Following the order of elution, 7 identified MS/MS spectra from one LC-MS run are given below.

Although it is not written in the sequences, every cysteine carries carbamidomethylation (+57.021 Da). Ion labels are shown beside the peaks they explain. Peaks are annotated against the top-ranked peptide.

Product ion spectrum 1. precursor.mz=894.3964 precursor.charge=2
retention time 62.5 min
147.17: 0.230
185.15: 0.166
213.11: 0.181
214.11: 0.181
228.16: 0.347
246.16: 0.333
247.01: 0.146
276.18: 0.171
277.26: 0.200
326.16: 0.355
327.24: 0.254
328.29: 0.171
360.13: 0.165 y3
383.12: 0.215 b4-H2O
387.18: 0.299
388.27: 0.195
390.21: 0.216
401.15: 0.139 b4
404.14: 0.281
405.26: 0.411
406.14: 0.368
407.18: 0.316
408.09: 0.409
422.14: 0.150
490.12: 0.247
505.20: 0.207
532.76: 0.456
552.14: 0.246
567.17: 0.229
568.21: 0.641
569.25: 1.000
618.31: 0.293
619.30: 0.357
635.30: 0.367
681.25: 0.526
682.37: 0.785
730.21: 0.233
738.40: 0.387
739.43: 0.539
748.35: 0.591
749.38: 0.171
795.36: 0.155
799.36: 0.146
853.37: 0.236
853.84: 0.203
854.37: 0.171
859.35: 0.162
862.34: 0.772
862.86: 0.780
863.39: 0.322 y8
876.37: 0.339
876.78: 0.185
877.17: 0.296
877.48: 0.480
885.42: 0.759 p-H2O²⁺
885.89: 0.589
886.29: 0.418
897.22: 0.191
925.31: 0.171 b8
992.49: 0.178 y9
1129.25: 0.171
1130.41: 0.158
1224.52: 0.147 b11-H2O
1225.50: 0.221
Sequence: ESLAEEHEGLM(+15.99)GEGQR
Confidence: very likely
Alternative assignments: nothing close

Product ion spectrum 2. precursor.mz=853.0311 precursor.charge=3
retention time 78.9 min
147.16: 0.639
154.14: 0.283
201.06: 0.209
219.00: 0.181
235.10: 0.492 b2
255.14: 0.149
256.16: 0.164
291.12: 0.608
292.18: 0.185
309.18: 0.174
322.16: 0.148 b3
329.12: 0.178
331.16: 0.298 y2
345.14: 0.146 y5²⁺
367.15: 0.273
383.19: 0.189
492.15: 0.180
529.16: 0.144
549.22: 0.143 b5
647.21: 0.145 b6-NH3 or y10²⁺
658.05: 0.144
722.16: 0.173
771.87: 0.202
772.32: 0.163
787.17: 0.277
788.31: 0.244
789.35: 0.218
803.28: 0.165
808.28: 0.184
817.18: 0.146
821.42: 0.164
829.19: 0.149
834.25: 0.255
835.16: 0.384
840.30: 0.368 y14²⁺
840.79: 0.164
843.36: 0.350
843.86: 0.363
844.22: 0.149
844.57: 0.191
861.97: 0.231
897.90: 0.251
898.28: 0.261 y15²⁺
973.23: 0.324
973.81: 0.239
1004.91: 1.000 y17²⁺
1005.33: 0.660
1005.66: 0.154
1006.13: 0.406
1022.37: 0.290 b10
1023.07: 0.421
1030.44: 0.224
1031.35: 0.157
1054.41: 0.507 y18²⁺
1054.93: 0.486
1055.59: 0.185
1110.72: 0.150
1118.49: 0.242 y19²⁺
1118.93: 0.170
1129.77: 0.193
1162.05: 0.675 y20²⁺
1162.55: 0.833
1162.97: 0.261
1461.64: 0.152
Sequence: SM(+15.99)SQVDVDSGIENM(+15.99)EVDENDRR
Confidence: very likely
Alternative assignments: nothing close

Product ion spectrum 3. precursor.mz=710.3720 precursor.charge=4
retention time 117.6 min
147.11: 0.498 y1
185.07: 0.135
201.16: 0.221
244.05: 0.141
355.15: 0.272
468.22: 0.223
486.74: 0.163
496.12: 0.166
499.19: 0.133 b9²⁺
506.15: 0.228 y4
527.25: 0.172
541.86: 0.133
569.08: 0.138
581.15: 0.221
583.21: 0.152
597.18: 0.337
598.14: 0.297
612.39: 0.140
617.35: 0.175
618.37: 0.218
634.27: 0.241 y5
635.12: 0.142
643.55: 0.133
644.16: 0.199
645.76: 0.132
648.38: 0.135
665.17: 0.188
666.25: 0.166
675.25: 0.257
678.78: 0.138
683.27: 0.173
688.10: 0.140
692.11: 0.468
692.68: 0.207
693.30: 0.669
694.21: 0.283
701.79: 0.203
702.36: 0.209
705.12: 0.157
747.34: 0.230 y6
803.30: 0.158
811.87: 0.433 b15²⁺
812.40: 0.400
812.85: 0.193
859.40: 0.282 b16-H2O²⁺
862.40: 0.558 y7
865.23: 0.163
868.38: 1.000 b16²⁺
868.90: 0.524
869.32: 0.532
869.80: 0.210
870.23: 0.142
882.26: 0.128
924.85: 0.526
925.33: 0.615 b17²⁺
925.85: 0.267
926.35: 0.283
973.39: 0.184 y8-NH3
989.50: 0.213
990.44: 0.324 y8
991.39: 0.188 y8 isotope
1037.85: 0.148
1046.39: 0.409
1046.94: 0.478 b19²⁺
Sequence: EVADEVTRPRPAGDELLQDIQVM(+15.99)LK
Confidence: very likely
Alternative assignments: nothing close

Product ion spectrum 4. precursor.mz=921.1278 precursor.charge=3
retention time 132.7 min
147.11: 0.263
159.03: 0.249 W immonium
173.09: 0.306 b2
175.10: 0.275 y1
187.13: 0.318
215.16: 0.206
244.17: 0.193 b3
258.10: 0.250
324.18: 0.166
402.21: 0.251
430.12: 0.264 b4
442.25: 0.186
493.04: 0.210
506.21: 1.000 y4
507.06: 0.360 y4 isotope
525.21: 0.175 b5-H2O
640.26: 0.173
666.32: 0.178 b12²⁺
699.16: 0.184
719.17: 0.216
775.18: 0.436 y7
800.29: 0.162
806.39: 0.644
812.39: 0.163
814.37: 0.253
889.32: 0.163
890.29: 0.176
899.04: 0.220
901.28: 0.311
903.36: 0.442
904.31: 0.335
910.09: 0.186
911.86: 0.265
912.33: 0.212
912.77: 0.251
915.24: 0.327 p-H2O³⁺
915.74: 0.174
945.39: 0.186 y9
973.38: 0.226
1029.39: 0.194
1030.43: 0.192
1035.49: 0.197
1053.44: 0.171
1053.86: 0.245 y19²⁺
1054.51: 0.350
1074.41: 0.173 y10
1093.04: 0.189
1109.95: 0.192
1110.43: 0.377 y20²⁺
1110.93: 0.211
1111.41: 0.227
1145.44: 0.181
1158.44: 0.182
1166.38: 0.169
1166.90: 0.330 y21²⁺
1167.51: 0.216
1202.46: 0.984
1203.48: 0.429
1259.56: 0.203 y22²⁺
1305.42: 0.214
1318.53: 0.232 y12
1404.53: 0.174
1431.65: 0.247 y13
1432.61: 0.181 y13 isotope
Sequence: TAAWLLTM(+15.99)NAQLLEDEGLGPDPPHR
Confidence: near certain
Alternative assignments: nothing close

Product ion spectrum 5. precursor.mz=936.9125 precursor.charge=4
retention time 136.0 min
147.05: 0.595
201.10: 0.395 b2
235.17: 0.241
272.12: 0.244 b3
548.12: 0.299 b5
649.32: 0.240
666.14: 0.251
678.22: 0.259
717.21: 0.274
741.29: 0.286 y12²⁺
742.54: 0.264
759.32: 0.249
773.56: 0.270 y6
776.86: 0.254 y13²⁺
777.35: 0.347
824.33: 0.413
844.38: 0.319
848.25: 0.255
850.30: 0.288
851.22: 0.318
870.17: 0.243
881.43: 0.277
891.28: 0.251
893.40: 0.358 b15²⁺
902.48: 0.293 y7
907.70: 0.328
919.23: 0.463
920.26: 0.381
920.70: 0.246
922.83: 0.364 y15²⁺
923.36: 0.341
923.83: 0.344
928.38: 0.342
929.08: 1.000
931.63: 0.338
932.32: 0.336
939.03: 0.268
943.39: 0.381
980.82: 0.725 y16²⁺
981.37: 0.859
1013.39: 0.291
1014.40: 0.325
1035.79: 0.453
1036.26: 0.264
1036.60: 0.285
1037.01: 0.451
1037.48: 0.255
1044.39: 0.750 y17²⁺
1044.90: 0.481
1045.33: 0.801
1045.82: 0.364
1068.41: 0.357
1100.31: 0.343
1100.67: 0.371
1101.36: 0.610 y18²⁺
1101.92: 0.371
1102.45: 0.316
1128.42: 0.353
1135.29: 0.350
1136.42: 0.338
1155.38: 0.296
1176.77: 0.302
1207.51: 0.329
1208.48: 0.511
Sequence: AEAYLIEEM(+15.99)YDEAIQDYEAAQEHNENDQQIR
Confidence: very likely
Alternative assignments: nothing close

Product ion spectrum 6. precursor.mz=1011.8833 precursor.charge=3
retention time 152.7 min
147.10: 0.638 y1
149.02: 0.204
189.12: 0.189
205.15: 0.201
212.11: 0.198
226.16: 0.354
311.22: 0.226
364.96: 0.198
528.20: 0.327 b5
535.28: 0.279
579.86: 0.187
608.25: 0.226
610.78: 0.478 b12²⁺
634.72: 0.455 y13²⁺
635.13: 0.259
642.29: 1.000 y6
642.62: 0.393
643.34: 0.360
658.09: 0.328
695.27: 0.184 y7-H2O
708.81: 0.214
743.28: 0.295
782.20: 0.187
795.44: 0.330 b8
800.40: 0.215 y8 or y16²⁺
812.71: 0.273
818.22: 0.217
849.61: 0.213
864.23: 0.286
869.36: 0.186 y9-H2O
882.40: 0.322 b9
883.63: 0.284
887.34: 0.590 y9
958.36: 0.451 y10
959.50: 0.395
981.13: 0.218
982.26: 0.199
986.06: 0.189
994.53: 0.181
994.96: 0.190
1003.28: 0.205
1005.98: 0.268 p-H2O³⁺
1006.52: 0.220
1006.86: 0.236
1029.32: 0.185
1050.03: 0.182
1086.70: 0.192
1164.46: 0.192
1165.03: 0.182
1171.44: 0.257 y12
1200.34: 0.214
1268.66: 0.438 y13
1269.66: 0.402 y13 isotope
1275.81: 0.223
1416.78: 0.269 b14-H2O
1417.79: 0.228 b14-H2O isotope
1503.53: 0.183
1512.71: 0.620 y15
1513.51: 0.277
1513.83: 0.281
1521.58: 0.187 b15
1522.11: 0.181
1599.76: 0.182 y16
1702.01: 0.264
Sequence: LPM(+15.99)VAGPLSPQLLTSPFPNVASSAPPLTSK
Confidence: very likely
Alternative assignments: nothing close

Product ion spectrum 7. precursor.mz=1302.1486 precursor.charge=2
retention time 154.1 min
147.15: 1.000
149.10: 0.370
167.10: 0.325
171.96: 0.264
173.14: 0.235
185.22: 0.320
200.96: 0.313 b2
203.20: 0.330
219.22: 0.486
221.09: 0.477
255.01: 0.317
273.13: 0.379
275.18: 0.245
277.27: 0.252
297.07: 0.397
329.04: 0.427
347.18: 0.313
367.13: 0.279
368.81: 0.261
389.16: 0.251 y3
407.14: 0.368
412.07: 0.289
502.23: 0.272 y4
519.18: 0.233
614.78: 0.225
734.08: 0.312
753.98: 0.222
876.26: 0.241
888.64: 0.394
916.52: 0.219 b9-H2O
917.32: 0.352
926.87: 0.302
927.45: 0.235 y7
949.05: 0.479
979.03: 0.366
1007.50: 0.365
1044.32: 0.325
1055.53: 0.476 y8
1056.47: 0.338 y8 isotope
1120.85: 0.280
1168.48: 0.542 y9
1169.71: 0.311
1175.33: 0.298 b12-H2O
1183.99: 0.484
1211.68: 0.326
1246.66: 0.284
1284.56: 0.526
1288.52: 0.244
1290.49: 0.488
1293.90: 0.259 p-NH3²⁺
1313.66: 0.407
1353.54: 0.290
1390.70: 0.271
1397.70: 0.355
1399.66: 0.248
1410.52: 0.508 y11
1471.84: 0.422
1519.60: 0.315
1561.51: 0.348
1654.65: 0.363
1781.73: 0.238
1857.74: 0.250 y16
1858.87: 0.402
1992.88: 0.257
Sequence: TVSESELSTSATELLQDYM(+15.99)LTLR
Confidence: very likely
Alternative assignments: nothing close

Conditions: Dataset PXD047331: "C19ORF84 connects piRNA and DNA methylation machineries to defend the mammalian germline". The sample was obtained from Mus musculus. Digested with trypsin. Acquisition: HCD on Orbitrap Fusion Lumos. Fragment tolerance: 0.5 m/z.